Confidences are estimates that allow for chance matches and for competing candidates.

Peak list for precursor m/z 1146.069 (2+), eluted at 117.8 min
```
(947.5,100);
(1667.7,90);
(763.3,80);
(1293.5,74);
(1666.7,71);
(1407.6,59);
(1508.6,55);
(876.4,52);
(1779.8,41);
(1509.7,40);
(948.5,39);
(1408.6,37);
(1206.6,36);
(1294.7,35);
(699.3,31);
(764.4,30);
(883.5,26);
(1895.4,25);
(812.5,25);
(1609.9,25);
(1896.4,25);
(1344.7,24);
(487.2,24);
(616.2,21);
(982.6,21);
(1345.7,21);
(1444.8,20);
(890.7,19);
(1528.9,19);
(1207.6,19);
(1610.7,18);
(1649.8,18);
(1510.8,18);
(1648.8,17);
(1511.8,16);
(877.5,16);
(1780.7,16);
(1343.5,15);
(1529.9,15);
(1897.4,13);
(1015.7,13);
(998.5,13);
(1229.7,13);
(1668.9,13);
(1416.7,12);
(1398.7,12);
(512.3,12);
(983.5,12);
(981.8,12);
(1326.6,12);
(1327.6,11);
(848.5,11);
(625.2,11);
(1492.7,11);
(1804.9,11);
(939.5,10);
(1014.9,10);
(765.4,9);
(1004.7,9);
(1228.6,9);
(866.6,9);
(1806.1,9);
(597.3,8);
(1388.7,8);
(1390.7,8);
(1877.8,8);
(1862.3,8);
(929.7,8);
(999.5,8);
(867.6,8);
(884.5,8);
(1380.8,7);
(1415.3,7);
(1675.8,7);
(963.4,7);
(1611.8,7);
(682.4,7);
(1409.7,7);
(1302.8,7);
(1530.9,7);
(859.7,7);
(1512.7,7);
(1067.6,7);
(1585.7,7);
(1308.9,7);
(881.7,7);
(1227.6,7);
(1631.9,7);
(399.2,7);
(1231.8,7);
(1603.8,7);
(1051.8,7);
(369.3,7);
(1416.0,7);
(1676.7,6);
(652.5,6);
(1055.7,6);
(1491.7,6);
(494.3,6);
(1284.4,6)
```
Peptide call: IIGIDLGTTNSC[+57.0215]VAIM[+15.9949]EGGEPK - 99%
Modifications: carbamidomethylation on C12 and oxidation on M16
Formula: C96H163N25O35S2
From protein: Chaperone protein DnaK (dnaK, Q6MNF8)
Residues: 4-25
Measured neutral mass: 2290.123 Da
Order not shown by the fragments: I1-G3, I4-D5, C12-V13, G18-K22
What each peak is:
m/z 369.3: a4
m/z 487.2: y5
m/z 494.3: b5-H2O
m/z 512.3: b5
m/z 597.3: a6
m/z 616.2: y6
m/z 682.4: b7
m/z 763.3: y7
m/z 764.4: y7 M+1
m/z 866.6: b9-H2O
m/z 876.4: y8
m/z 877.5: y8 M+1
m/z 884.5: b9
m/z 947.5: y9
m/z 948.5: y9 M+1
m/z 998.5: b10
m/z 999.5: b10 M+1
m/z 1004.7: y19(2+)
m/z 1067.6: b11-H2O
m/z 1206.6: y11
m/z 1207.6: y11 M+1
m/z 1227.6: b12-H2O
m/z 1228.6: b12-NH3
m/z 1293.5: y12
m/z 1294.7: y12 M+1
m/z 1326.6: b13-H2O
m/z 1344.7: b13
m/z 1345.7: b13 M+1
m/z 1390.7: y13-NH3
m/z 1398.7: b14-NH3
m/z 1407.6: y13
m/z 1408.6: y13 M+1
m/z 1491.7: y14-NH3
m/z 1508.6: y14
m/z 1509.7: y14 M+1
m/z 1528.9: b15
m/z 1529.9: b15 M+1
m/z 1648.8: y16-H2O
m/z 1649.8: y16-H2O M+1
m/z 1666.7: y16
m/z 1667.7: y16 M+1
m/z 1675.8: b16
m/z 1676.7: b16 M+1
m/z 1779.8: y17
m/z 1780.7: y17 M+1
m/z 1804.9: b17
m/z 1806.1: b17 M+1
m/z 1877.8: y18-NH3

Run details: Conditions of this sample: organism: Bdellovibrio bacteriovorus; material: cells; extract: sucrose gradient top fraction (soluble cytosolic proteins); method: LTQ Orbitrap Velos, CID, 120 min stepped gradient. Proteolysis was carried out with trypsin. Peptides were fragmented with CID. MS2 resolution: low (0.5 m/z tolerance).